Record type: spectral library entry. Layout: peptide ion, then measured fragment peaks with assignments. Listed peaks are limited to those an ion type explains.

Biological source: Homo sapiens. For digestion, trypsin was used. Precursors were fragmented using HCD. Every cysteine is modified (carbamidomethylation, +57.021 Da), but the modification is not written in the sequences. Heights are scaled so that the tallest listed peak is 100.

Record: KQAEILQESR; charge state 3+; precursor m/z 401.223
245.1265 16% y2-NH3
262.1520 59% y2
391.1938 34% y3
457.2445 29% b4
502.2272 41% y4-NH3
519.2544 100% y4
570.3243 65% b5
632.3408 18% y5
Chance of being right: 99%